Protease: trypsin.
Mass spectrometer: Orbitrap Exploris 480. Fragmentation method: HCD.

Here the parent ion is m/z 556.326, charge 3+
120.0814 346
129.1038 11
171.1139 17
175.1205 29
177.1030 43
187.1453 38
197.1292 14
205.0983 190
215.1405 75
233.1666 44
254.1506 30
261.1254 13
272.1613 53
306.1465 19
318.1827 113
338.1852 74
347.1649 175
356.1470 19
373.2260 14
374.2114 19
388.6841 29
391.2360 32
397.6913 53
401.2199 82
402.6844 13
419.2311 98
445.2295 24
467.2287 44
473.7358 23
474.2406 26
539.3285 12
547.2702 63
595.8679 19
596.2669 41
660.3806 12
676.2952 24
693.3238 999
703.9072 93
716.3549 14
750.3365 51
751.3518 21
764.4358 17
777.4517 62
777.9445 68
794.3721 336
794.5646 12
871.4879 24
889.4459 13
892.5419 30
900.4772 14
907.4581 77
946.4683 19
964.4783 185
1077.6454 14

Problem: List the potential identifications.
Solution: IFSEIGKKTELFVR (prob. 99%)

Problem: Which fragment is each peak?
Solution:
| m/z | ion |
|---|---|
| 120.08 | immonium F |
| 703.91 | y12(2+) |
| 777.45 | y13(2+) |
| 233.17 | a2 |
| 892.54 | y7 |
| 175.12 | y1 |
| 374.21 | y6-NH3(2+) |
| 595.87 | y10(2+) |
| 764.44 | y6 |
| 1077.65 | y9 |
| 539.33 | y9(2+) |
| 660.38 | y11(2+) |
Probably mixed in: FGLTPEEYR, 2+, precursor 556.28. Ions: b2 205.10, b3 318.18, y2 338.19, b4 419.23, y3 467.23, y5 693.32, y6 794.37, y7 907.46, y8 964.48